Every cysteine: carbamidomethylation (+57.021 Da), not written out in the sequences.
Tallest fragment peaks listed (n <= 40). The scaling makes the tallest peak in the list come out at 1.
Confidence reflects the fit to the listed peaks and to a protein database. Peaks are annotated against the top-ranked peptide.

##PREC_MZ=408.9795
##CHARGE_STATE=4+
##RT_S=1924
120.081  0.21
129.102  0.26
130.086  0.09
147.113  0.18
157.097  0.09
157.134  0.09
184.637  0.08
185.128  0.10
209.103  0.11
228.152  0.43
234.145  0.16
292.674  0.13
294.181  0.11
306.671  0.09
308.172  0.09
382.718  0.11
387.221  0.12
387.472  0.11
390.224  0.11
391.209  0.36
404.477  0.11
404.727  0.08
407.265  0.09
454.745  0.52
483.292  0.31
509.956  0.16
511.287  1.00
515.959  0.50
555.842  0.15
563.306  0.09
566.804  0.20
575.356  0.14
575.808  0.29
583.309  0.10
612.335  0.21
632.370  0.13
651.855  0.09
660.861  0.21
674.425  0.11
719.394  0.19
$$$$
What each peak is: 147.113: y1; 294.181: y2; 407.265: y3; 390.224: y6++; 454.745: y7++; 511.287: y8++; 575.808: y9++; 660.861: y11++; 515.959: y13+++; 387.221: y13++++; 157.097: b3++; 483.292: b5; 612.335: b6; 306.671: b6++; 129.102: y1-H2O; 130.086: y1-NH3; 566.804: y9-H2O++; 651.855: y11-H2O++; 404.477: prec-H2O++++; 404.727: prec-NH3++++; 120.081: immonium F; 387.472: y13++++ iso1
Possible peptides:
- SPKGLELERSELFK, probability 99%
Molecular formula: C73H121N19O23
Calculated monoisotopic mass: 1631.8883 Da
Error: +0.4 ppm
Bond coverage: 9 of 13
Residues the ladder does not order: P2-K3, G4-L5, R9-E11

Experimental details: The sample: run type: standard. The technique used to fragment the peptides was HCD. Source: synthetic peptides.